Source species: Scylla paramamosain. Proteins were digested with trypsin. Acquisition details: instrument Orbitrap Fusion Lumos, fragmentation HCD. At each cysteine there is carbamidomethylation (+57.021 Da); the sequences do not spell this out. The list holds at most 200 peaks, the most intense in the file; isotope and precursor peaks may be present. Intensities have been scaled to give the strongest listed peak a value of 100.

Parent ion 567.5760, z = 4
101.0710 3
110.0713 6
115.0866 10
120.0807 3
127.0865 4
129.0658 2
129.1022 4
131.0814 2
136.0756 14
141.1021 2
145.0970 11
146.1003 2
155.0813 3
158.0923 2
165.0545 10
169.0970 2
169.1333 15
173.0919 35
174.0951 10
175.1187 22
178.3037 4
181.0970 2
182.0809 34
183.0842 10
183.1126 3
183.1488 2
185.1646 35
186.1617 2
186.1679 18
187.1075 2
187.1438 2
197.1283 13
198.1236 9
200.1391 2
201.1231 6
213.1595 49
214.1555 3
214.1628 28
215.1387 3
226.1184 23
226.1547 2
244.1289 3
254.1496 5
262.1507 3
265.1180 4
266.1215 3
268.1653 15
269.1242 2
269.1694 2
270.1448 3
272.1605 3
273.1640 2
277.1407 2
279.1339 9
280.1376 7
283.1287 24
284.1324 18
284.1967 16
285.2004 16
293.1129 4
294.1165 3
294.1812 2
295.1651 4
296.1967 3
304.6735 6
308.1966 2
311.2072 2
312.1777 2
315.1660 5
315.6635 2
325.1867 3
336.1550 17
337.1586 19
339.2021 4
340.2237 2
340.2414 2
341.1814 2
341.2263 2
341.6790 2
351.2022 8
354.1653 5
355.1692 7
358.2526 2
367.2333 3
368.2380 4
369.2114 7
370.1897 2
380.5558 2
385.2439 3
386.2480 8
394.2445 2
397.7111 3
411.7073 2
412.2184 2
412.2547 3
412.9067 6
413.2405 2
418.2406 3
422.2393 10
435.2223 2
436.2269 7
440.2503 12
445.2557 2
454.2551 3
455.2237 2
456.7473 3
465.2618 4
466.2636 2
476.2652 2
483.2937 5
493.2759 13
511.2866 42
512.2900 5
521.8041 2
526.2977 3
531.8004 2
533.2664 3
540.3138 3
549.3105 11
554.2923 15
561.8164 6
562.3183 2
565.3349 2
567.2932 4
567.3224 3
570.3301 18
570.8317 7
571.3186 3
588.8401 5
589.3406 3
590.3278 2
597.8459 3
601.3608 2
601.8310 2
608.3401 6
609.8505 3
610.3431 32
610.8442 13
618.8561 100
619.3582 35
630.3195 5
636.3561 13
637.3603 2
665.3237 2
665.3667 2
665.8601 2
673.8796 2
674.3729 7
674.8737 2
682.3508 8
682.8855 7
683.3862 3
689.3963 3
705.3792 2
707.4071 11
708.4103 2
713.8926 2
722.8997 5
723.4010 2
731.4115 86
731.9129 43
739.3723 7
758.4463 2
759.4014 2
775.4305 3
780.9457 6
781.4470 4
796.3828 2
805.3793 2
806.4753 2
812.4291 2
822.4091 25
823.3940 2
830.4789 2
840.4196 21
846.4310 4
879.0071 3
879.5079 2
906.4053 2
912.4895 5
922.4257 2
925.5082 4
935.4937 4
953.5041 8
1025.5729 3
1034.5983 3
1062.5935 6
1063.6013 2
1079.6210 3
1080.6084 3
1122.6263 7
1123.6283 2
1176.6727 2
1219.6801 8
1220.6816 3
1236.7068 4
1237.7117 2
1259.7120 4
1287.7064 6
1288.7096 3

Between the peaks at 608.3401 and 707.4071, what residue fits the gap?
The residue mass of valine (V) is 99.0684, which matches the gap of 99.0670.

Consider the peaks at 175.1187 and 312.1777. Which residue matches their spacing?
The spacing comes out at 137.0590. That corresponds to histidine (H), residue mass 137.0589.

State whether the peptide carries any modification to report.
No modification to report.

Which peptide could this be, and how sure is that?
#1 PVATAAPVVPQPPIHRPVQHR [firm]

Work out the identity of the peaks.
175.1187 -> y1+ | 312.1777 -> y2+ | 636.3561 -> y5+ | 465.2618 -> y7++ | 521.8041 -> y8++ | 570.3301 -> y9++ | 380.5558 -> y9+++ | 1236.7068 -> y10+ | 618.8561 -> y10++ | 412.9067 -> y10+++ | 682.8855 -> y11++ | 731.4115 -> y12++ | 780.9457 -> y13++ | 830.4789 -> y14++ | 879.0071 -> y15++ | 197.1283 -> b2+ | 268.1653 -> b3+ | 369.2114 -> b4+ | 440.2503 -> b5+ | 511.2866 -> b6+ | 608.3401 -> b7+ | 707.4071 -> b8+ | 806.4753 -> b9+ | 158.0923 -> y1-NH3+ | 775.4305 -> y6-NH3+ | 912.4895 -> y7-NH3+ | 456.7473 -> y7-NH3++ | 1025.5729 -> y8-NH3+ | 1122.6263 -> y9-NH3+ | 561.8164 -> y9-NH3++ | 1219.6801 -> y10-NH3+ | 610.3431 -> y10-NH3++ | 674.3729 -> y11-NH3++ | 722.8997 -> y12-NH3++ | 351.2022 -> b4-H2O+ | 422.2393 -> b5-H2O+ | 493.2759 -> b6-H2O+ | 590.3278 -> b7-H2O+ | 689.3963 -> b8-H2O+ | 169.1333 -> a2+ | 412.2547 -> a5+ | 483.2937 -> a6+ | 141.1021 -> internal AP-CO | 145.0970 -> internal AT-CO | 155.0813 -> internal AT-H2O | 169.0970 -> internal AP | 173.0919 -> internal AT | 198.1236 -> internal PQ-CO | 226.1184 -> internal PQ | 244.1289 -> internal ATA | 254.1496 -> internal VAT-H2O | 272.1605 -> internal VAT | 296.1967 -> internal PVV | 308.1966 -> internal PPI | 315.1660 -> internal ATAA | 325.1867 -> internal VPQ | 339.2021 -> internal AAPV | 341.1814 -> internal TAAP | 367.2333 -> internal APVV | 445.2557 -> internal PPIH | 101.0710 -> imm Q | 110.0713 -> imm H | 146.1003 -> internal AT-CO 13C | 174.0951 -> internal AT 13C | 269.1694 -> b3+ 13C | 413.2405 -> y10+++ 13C | 512.2900 -> b6+ 13C | 562.3183 -> y9-NH3++ 13C | 570.8317 -> y9++ 13C | 610.8442 -> y10-NH3++ 13C | 619.3582 -> y10++ 13C | 637.3603 -> y5+ 13C | 674.8737 -> y11-NH3++ 13C | 683.3862 -> y11++ 13C | 708.4103 -> b8+ 13C | 723.4010 -> y12-NH3++ 13C | 731.9129 -> y12++ 13C | 781.4470 -> y13++ 13C | 879.5079 -> y15++ 13C | 1123.6283 -> y9-NH3+ 13C | 1220.6816 -> y10-NH3+ 13C | 1237.7117 -> y10+ 13C

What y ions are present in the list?
y1, y2, y5, y7, y8, y9, y10, y11, y12, y13, y14 and y15.